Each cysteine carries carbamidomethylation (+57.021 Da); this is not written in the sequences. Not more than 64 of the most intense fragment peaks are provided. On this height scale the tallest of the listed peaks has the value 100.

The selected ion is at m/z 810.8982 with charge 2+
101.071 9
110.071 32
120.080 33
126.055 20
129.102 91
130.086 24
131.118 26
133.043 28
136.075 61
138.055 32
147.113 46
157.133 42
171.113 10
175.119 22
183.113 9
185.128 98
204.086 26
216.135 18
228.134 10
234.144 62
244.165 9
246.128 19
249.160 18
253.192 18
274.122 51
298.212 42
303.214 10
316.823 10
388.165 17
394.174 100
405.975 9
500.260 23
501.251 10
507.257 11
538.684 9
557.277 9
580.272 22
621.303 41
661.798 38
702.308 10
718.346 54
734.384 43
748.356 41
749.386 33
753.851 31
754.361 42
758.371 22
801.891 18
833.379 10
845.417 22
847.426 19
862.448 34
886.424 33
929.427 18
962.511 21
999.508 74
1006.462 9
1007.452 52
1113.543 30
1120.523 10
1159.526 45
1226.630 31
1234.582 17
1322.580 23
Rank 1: IALYCHQLNICSK via the M+1 peak (probable)
Modified residues: only the fixed ones
Formula: C70H114N20O20S2
Explained intensity: 72%
Precursor neutral mass: 1619.782 Da (M+1 peak)
Assignments: 101.071 imm(Q), 110.071 imm(H), 129.102 y1-H2O, 130.086 y1-NH3, 133.043 imm(C(cam)), 136.075 imm(Y), 147.113 y1, 157.133 a2, 185.128 b2, 216.135 y2-H2O, 228.134 int LN, 234.144 y2, 246.128 int IC-CO, 274.122 int IC, 298.212 b3, 388.165 int NIC, 394.174 y3, 500.260 b8^2, 501.251 int LNIC, 507.257 y4, 557.277 b9^2, 580.272 y9^2, 621.303 b5, 661.798 y10^2, 718.346 y11^2, 734.384 y6, 753.851 y12^2, 758.371 b6, 801.891 precursor-NH3^2, 845.417 y7-NH3, 862.448 y7, 886.424 b7, 999.508 b8, 1113.543 b9, 1159.526 y9, 1226.630 b10, 1322.580 y10

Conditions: Species: Homo sapiens. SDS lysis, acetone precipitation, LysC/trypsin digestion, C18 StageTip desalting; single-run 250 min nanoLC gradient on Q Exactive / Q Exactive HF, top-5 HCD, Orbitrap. Experimental condition: material: cell line; strain: OVCA433. Proteins were cut into peptides with trypsin. MS2 fragmentation method: HCD.